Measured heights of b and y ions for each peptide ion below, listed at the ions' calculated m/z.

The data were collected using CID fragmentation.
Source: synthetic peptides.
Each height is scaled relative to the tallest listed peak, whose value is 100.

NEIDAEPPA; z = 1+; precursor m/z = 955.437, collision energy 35
284.160 45 y3
357.177 7 b3
413.203 6 y4
472.204 4 b4
484.240 2 y5
543.241 4 b5
599.267 2 y6
672.284 100 b6
712.351 2 y7
769.336 11 b7
841.394 1 y8
866.389 5 b8

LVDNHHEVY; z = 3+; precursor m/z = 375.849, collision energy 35
182.081 44 y1
213.160 8 b2
281.150 2 y2
290.148 1 b5^2
328.187 2 b3
342.659 1 y5^2
358.677 3 b6^2
399.680 4 y6^2
410.192 1 y3
423.199 28 b7^2
442.230 1 b4
457.194 37 y7^2
472.733 100 b8^2
506.728 29 y8^2
547.251 1 y4
579.289 1 b5
684.310 1 y5
716.347 1 b6
798.353 1 y6
845.390 1 b7
913.380 1 y7

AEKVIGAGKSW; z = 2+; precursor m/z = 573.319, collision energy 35
201.087 3 b2
205.097 8 y1
271.171 1 b5^2
292.129 22 y2
303.156 1 y6^2
329.182 14 b3
335.200 1 b7^2
363.711 1 b8^2
409.232 2 y8^2
420.224 4 y3
428.250 74 b4
471.274 28 b10^2
473.279 46 y9^2
477.246 25 y4
537.801 3 y10^2
541.334 61 b5
548.283 14 y5
598.356 7 b6
605.304 83 y6
669.393 19 b7
718.388 100 y7
726.414 6 b8
817.457 40 y8
854.509 32 b9
941.541 7 b10
945.552 6 y9
1074.594 1 y10

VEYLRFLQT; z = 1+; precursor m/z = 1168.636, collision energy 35
392.182 5 b3
505.266 2 b4
661.367 24 b5
664.378 7 y5
777.462 7 y6
808.435 7 b6
921.519 11 b7
940.525 100 y7
1049.578 82 b8
1069.568 1 y8

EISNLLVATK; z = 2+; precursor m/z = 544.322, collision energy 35
243.134 25 b2
248.160 4 y2
266.179 1 y5^2
319.198 29 y3
330.166 4 b3
418.266 37 y4
423.258 17 y8^2
444.209 13 b4
479.800 7 y9^2
531.350 76 y5
557.293 14 b5
644.434 27 y6
670.377 14 b6
758.477 12 y7
769.445 14 b7
840.483 2 b8
845.509 100 y8
941.530 3 b9
958.593 1 y9

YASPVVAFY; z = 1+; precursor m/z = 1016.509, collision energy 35
322.140 2 b3
329.150 2 y2
400.187 2 y3
419.193 3 b4
499.255 1 y4
518.261 7 b5
598.324 1 y5
617.329 16 b6
688.366 24 b7
695.376 17 y6
782.408 7 y7
835.435 100 b8
853.445 62 y8

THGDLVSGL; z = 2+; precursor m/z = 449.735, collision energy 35
132.102 7 y1
189.123 22 y2
206.085 1 b4^2
239.114 1 b2
276.155 59 y3
296.135 1 b3
312.161 1 b6^2
355.677 1 b7^2
375.224 23 y4
384.188 11 b8^2
399.211 1 y8^2
411.162 2 b4
488.308 1 y5
524.246 8 b5
603.335 1 y6
623.315 100 b6
660.356 1 y7
710.347 40 b7
767.368 37 b8
797.415 1 y8

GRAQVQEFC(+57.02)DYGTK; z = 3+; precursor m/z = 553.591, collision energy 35
207.116 2 b4^2
214.130 2 b2
234.626 3 y4^2
248.160 6 y2
256.651 5 b5^2
285.167 2 b3
292.140 2 y5^2
305.182 16 y3
320.680 50 b6^2
372.155 10 y6^2
385.201 66 b7^2
413.226 18 b4
445.689 76 y7^2
458.735 100 b8^2
468.245 13 y4
510.211 22 y8^2
512.294 36 b5
538.751 40 b9^2
574.240 19 y9^2
583.272 28 y5
596.264 20 b10^2
623.774 7 y10^2
640.353 24 b6
677.796 75 b11^2
687.803 1 y11^2
706.307 8 b12^2
743.303 100 y6
756.830 22 b13^2
769.395 27 b7
801.372 1 y13^2
890.371 51 y7
916.464 4 b8
1019.414 43 y8
1147.472 4 y9
1191.521 1 b10

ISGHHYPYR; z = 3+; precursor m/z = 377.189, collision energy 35
169.595 1 y2^2
175.119 3 y1
198.106 1 b4^2
201.123 7 b2
218.121 3 y3^2
258.145 1 b3
266.635 3 b5^2
299.653 6 y4^2
338.182 2 y2
348.167 27 b6^2
368.182 20 y5^2
395.204 2 b4
435.235 19 y3
436.712 10 y6^2
465.222 48 y7^2
478.225 2 b8^2
508.738 100 y8^2
532.263 3 b5
598.298 4 y4
695.326 1 b6
735.357 3 y5
872.416 1 y6

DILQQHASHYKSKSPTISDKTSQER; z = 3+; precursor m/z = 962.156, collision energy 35
304.162 1 y2
342.202 2 b3
432.215 1 y7^2
432.220 1 y3
447.227 1 b8^2
470.261 1 b4
475.731 1 y8^2
515.757 3 b9^2
519.252 8 y4
532.273 4 y9^2
582.796 1 y10^2
597.289 6 b10^2
598.320 5 b5
620.300 17 y5
631.323 24 y11^2
661.336 12 b11^2
674.839 23 y12^2
704.852 8 b12^2
735.378 13 b6
738.886 11 y13^2
748.395 66 y6
768.900 48 b13^2
782.402 26 y14^2
806.416 25 b7
812.416 30 b14^2
846.450 26 y15^2
860.942 4 b15^2
863.422 12 y7
893.448 9 b8
911.466 10 b16^2
927.981 24 y16^2
950.454 45 y8
996.511 14 y17^2
1011.524 10 b18^2
1030.506 13 b9
1040.027 40 y18^2
1063.538 13 y9
1069.037 55 b19^2
1075.545 43 y19^2
1133.085 6 b20^2
1144.075 64 y20^2
1164.585 12 y10
1183.609 3 b21^2
1193.570 19 b10
1208.104 21 y21^2
1227.125 2 b22^2
1261.638 100 y11
1272.134 8 y22^2
1291.154 2 b23^2
1321.665 16 b11
1328.676 10 y23^2
1348.670 52 y12
1355.675 16 b24^2
1408.697 1 b12
1476.765 6 y13
1536.792 12 b13
1563.797 9 y14
1623.824 2 b14
1691.892 3 y15
1821.924 1 b16
1854.956 1 y16

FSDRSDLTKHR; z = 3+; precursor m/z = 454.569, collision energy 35
156.593 4 y2^2
175.119 29 y1
220.640 7 y3^2
235.108 3 b2
253.622 1 b4^2
271.164 18 y4^2
297.138 1 b5^2
312.178 53 y2
327.706 100 y5^2
350.135 3 b3
354.651 7 b6^2
385.219 3 y6^2
411.193 4 b7^2
428.735 5 y7^2
440.273 55 y3
461.717 1 b8^2
506.786 30 y8^2
525.764 3 b9^2
541.320 30 y4
564.299 18 y9^2
593.268 2 b5
594.294 12 b10^2
607.815 44 y10^2
654.405 4 y5
708.295 87 b6
769.432 1 y6
821.379 13 b7
856.464 1 y7
922.427 13 b8
1050.521 7 b9

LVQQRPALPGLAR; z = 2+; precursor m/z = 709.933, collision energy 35
213.160 1 b2
246.156 1 y2
341.218 4 b3
349.221 1 y7^2
359.240 1 y3
397.238 1 b7^2
397.748 1 y8^2
416.262 2 y4
469.277 2 b4
475.798 5 y9^2
502.306 1 b9^2
513.314 39 y5
530.817 5 b10^2
539.828 5 y10^2
587.359 4 b11^2
603.857 6 y11^2
622.877 2 b12^2
625.378 31 b5
626.398 12 y6
653.391 3 y12^2
697.436 3 y7
722.431 1 b6
793.468 7 b7
794.488 100 y8
906.552 41 b8
950.589 1 y9
1003.605 1 b9
1060.626 5 b10
1078.648 1 y10
1173.710 11 b11
1206.707 1 y11
1244.747 28 b12
1305.775 1 y12

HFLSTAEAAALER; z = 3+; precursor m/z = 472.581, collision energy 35
143.071 1 b2^2
175.119 8 y1
209.126 1 y3^2
243.129 4 b4^2
280.164 4 y5^2
285.135 1 b2
304.162 27 y2
315.682 13 y6^2
329.171 8 b6^2
380.203 8 y7^2
393.693 23 b7^2
398.219 5 b3
415.722 6 y8^2
417.246 56 y3
429.211 70 b8^2
464.730 100 b9^2
466.246 18 y9^2
485.251 1 b4
488.283 70 y4
500.248 80 b10^2
556.790 39 b11^2
559.320 38 y5
566.304 1 y11^2
586.298 8 b5
621.312 12 b12^2
630.357 15 y6
657.336 10 b6
759.400 21 y7
786.378 15 b7
830.437 1 y8
857.415 8 b8
928.452 2 b9
999.489 2 b10
1112.573 1 b11

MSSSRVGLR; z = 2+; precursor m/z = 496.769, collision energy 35
175.119 51 y1
219.080 10 b2
275.126 1 b5^2
288.203 11 y2
300.701 3 y5^2
306.112 5 b3
344.217 12 y6^2
345.224 25 y3
353.171 3 b7^2
387.733 25 y7^2
393.144 4 b4
409.713 8 b8^2
431.249 21 y8^2
444.293 51 y4
549.245 32 b5
600.394 6 y5
648.313 9 b6
687.426 5 y6
705.335 11 b7
774.458 5 y7
818.419 100 b8
861.490 3 y8